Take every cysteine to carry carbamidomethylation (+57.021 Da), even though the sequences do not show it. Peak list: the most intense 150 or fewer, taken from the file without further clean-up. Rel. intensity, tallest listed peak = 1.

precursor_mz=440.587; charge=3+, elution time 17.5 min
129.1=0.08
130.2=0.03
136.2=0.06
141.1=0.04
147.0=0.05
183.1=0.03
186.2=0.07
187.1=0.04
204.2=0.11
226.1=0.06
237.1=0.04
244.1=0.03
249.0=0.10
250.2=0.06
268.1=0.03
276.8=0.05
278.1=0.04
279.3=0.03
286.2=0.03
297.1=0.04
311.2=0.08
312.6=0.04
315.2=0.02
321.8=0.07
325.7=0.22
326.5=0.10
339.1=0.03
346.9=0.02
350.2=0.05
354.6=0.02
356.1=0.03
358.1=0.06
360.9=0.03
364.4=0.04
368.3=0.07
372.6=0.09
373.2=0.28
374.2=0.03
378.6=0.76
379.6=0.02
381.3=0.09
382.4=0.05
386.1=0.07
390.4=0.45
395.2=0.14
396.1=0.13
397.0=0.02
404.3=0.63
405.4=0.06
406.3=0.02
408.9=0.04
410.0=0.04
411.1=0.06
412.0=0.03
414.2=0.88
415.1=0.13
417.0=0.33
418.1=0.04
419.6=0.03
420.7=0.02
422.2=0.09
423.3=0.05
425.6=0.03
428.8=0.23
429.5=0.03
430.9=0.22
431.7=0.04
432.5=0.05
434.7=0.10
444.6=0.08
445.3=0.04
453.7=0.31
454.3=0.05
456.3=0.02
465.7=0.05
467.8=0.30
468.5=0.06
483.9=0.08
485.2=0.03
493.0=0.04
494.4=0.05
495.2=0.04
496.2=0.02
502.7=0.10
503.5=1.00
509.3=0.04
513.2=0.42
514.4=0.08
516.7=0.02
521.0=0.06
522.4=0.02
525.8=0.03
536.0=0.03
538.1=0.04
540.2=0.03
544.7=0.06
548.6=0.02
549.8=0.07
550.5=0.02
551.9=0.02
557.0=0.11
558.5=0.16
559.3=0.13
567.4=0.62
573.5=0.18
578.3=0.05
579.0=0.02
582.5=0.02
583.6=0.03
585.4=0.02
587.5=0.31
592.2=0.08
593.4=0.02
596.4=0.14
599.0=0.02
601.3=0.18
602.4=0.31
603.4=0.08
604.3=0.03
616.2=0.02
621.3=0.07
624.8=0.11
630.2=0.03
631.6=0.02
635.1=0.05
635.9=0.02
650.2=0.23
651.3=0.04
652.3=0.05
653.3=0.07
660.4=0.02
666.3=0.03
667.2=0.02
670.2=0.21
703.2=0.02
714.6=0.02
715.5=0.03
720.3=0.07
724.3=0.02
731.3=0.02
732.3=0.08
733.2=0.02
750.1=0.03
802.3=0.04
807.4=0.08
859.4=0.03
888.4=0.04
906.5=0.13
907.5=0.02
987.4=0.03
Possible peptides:
1. ADKAGNIHVPIGK (prob. 99%)
Modifications: none
Chemical formula: C58H98N18O17
Calculated mass: 1318.7357 Da
Order taken from the database: G5-N6
Ion assignments:
  129.1 y1-H2O
  147.0 y1
  204.2 y2
  325.7 y6²⁺
  378.6 y11³⁺
  386.1 b4
  395.2 b8-H2O²⁺
  404.3 b8²⁺
  414.2 y4
  415.1 y4 M+1
  417.0 y12³⁺
  434.7 parent-H2O³⁺
  453.7 b9²⁺
  467.8 y9²⁺
  502.7 b10²⁺
  503.5 y10²⁺
  513.2 y5
  514.4 y5 M+1
  557.0 b6
  567.4 y11²⁺
  587.5 b12²⁺
  624.8 y12²⁺
  650.2 y6
  651.3 y6 M+1
  670.2 b7
  807.4 b8
  906.5 b9
  907.5 b9 M+1

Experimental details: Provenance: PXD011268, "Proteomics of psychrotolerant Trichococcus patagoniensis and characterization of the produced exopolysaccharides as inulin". Organism of origin: Trichococcus patagoniensis. Conditions of this sample: strain: DSM 18806T; material: cells; treatment: growth at 30 °C; extract: French press lysate, in-gel tryptic digest; fraction: gel slice c. The enzyme used for digestion was trypsin. The instrument in this experiment was LTQ Orbitrap; ions were fragmented by CID. Fragment masses are of low resolution, good to about 0.5 m/z.